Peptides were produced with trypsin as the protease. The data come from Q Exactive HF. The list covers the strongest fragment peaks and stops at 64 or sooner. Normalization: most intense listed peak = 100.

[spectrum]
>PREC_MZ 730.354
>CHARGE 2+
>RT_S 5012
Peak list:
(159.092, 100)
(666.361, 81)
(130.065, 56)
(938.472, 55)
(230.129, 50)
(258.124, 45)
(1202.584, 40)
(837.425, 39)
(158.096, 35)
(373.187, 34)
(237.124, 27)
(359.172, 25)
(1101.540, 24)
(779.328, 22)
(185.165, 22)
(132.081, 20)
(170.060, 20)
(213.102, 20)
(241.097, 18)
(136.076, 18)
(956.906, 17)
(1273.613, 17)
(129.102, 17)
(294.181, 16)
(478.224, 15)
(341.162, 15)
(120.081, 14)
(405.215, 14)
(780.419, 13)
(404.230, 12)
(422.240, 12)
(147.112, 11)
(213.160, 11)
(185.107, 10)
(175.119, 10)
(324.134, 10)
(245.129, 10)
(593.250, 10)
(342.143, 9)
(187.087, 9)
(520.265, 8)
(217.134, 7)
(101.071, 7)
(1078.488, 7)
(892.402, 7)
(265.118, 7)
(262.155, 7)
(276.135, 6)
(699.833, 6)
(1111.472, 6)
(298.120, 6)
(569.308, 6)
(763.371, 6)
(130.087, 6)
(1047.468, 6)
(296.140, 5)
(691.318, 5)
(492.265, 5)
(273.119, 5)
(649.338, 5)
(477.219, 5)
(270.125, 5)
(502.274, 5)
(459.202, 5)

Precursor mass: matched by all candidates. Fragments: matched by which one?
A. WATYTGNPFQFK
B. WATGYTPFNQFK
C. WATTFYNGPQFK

A
b and y ions with a match: 12 for A, 9 for B and 8 for C.

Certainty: 0.99
What each peak is: 147.112 y1 | 294.181 y2 | 422.240 y3 | 569.308 y4 | 666.361 y5 | 837.425 y7 | 938.472 y8 | 1101.540 y9 | 1202.584 y10 | 1273.613 y11 | 258.124 b2 | 359.172 b3 | 129.102 y1-H2O | 130.087 y1-NH3 | 404.230 y3-H2O | 405.215 y3-NH3 | 649.338 y5-NH3 | 763.371 y6-NH3 | 341.162 b3-H2O | 230.129 a2 | 217.134 int(PF-CO) | 237.124 int(TY-CO) | 245.129 int(PF) | 265.118 int(TY) | 273.119 int(TGN) | 276.135 int(FQ) | 373.187 int(PFQ) | 101.071 Imm-Q | 120.081 Imm-F | 136.076 Imm-Y | 159.092 Imm-W